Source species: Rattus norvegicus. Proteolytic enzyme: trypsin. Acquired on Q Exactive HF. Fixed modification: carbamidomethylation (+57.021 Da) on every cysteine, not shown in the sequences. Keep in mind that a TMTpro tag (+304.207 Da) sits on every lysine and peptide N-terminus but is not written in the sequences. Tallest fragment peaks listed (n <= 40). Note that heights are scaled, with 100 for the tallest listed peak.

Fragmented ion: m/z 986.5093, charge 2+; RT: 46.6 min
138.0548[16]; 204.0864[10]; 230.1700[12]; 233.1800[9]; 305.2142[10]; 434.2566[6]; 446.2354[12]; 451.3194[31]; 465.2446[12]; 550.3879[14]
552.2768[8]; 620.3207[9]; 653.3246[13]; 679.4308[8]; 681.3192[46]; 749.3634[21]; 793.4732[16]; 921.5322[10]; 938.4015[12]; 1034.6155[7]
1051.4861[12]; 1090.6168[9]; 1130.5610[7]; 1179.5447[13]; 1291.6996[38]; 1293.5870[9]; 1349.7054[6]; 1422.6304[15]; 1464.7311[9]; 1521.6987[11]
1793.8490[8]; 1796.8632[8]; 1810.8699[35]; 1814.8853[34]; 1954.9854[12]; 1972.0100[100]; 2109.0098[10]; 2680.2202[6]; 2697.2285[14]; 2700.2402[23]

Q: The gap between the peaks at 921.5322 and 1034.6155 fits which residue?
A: gap=113.0833; residue=leucine or isoleucine (L/I); residue mass=113.0841

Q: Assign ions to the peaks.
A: 305.21 intact tag; 451.32 y(1); 465.24 b(1); 550.39 y(2); 552.28 b(2); 653.32 a(3); 679.43 y(3); 681.32 b(3); 793.47 y(4); 921.53 y(5); 938.40 b(5); 1034.62 y(6); 1051.49 b(6); 1179.54 b(7); 1291.70 y(8); 1293.59 b(8); 1422.63 b(9); 1521.70 b(10); 1972.01 p

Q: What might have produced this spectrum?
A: CSEPCLQNEVK, probability 99%

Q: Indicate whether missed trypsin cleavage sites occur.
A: None present.

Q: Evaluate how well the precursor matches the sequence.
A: The m/z calculates to 986.5098, so the error is -0.5 ppm.

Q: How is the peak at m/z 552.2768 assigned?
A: m/z 552.2768 is identified as b(2), representing the first 2 residues (CS), charge 1+.

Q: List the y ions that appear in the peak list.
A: y1, y2, y3, y4, y5, y6 and y8.